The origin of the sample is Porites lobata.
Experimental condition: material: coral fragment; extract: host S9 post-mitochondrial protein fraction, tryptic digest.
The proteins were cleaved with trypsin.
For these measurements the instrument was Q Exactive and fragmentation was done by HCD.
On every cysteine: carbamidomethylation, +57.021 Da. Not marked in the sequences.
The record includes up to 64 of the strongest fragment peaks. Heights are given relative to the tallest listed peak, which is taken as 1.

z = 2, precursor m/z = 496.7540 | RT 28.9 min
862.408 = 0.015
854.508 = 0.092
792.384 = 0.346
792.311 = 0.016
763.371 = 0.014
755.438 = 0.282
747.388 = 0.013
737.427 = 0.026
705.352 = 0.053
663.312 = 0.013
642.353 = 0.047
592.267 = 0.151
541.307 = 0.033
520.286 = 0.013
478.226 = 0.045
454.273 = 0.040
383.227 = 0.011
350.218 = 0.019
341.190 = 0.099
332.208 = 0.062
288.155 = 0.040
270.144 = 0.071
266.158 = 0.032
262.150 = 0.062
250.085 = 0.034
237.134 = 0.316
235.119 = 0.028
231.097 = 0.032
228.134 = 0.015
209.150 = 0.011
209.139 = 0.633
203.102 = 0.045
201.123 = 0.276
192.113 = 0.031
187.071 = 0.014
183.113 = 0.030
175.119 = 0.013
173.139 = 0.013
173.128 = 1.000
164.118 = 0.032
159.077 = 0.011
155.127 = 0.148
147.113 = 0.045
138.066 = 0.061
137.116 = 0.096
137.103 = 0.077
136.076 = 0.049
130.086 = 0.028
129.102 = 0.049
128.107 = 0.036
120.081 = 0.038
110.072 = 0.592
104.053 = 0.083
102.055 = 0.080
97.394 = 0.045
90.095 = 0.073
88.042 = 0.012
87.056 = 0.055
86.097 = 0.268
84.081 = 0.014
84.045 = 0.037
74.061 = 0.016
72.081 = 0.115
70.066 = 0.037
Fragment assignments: 84.05: E-H2O immonium, 86.10: L/I immonium, 87.06: N immonium, 102.06: E immonium, 173.13: a2, 175.12: y1, 183.11: b2-H2O, 201.12: b2, 262.15: y2, 270.14: b3-H2O, 288.16: b3, 383.23: b4-H2O, 478.23: y4, 592.27: y5, 705.35: y6, 792.38: y7
Potential peptides:
1) SISINSESR (0.98)
Protein: Uncharacterized protein (PLOB_00039253, A0ABN8MXV8)
Protein positions: 303-311
Observed mass: 991.493 Da
Order taken from the database: S1-I2, S6-E7